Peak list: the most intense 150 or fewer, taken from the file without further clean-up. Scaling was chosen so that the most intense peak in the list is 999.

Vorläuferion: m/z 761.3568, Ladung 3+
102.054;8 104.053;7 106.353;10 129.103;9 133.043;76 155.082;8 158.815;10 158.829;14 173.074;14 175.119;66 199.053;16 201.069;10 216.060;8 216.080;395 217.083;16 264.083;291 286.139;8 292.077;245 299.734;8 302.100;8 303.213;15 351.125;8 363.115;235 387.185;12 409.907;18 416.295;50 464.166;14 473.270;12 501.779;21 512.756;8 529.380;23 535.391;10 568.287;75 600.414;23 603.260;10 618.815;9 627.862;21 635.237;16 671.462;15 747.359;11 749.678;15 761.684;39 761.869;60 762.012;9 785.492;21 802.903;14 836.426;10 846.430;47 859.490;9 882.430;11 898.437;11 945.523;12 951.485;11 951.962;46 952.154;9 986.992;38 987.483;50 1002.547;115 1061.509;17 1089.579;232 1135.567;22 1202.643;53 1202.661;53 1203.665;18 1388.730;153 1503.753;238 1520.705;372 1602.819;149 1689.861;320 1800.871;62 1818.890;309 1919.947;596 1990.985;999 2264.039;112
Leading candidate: C[+57.0215]MATESVDGELSGC[+57.0215]NAAILKR, 99%
Backbone bonds with an ion: 19 of 20
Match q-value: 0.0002
From protein: Histone-lysine N-methyltransferase EHMT2 (EHMT2, Q96KQ7)
Location: 446-466
Organism: Homo sapiens
Measured neutral mass: 2281.049 Da
Assignments:
175.119,y1
303.213,y2
416.295,y3
529.380,y4
600.414,y5
671.462,y6
785.492,y7
945.523,y8
473.270,y8++
1002.547,y9
501.779,y9++
1089.579,y10
1202.661,y11
1388.730,y13
1503.753,y14
1602.819,y15
1689.861,y16
1818.890,y17
1919.947,y18
1990.985,y19
1061.509,y20++
292.077,b2
363.115,b3
464.166,b4
836.426,y16-H2O++
1800.871,y17-H2O
951.485,y18-H2O++
951.962,y18-NH3++
986.992,y19-H2O++
133.043,a1
264.083,a2
217.083,internal-ES
387.185,internal-GELS
102.054,imm(E)
104.053,imm(M)
1203.665,y11 M+1

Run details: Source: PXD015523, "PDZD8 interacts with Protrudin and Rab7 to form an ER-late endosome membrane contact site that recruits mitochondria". Sample source (organism): Homo sapiens. The sample: strain: HCT116; material: cells; treatment: DSP crosslinking; extract: immunoprecipitation, on-bead tryptic digest. Enzyme used for proteolysis: trypsin. The instrument in this experiment was Q Exactive Plus. Fragment peaks have been charge-reduced to 1+ wherever their charge could be determined.